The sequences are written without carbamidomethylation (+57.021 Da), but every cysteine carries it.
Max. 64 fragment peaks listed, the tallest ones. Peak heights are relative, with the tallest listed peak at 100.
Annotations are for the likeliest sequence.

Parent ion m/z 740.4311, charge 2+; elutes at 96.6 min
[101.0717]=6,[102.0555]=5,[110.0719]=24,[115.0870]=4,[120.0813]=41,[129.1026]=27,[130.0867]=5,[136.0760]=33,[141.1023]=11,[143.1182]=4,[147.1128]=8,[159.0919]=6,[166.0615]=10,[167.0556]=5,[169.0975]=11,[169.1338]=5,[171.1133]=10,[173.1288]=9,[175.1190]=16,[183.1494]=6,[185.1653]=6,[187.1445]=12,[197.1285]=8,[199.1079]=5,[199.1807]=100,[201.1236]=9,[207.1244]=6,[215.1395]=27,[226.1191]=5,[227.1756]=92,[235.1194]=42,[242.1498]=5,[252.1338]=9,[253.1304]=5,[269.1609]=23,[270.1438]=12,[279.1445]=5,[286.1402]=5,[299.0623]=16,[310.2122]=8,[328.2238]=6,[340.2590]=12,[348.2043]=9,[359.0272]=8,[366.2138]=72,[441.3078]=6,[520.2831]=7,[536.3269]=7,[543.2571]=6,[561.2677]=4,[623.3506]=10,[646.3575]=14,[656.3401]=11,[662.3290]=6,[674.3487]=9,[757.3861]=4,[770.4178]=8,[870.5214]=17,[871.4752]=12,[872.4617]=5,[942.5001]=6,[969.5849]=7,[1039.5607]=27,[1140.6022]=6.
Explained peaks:
y2: 269.1609
y3: 366.2138
y5: 536.3269
y6: 623.3506
y7: 770.4178
y8: 871.4752
y9: 942.5001
y10: 1039.5607
y10^2+: 520.2831
y11: 1140.6022
b2: 227.1756
b3: 340.2590
b4: 441.3078
y3-18: 348.2043
a2: 199.1807
int(PA-28): 141.1023
int(GL-28): 143.1182
int(PA): 169.0975
int(GL): 171.1133
int(LT-28): 187.1445
int(LT-18): 197.1285
int(TP): 199.1079
int(PH-28): 207.1244
int(LT): 215.1395
int(PH): 235.1194
int(TPA-18): 252.1338
int(TPA): 270.1438
int(ILT-18): 310.2122
int(ILT): 328.2238
int(PATFSG): 561.2677
imm(H): 110.0719
imm(F): 120.0813
Peptide call: LILTPATFSGLPHL
Confidence: firm
Modified residues: none; Monoisotopic mass: 1478.8497 Da; Mass error: -1.4 ppm; Share of listed intensity explained: 69%; Bond coverage: 10 of 13; Protein match: Glycine N-acyltransferase-like protein 3 (GLYATL3, Q5SZD4); Protein's organism: Homo sapiens; Observed mass: 1478.848 Da; Order not shown by the fragments: G10-L11, H13-L14

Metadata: The sample was prepared from Homo sapiens. Sample details: material: breast tumor biopsy tissue; clinical group: breast adenocarcinoma. Ion dissociation was performed by HCD.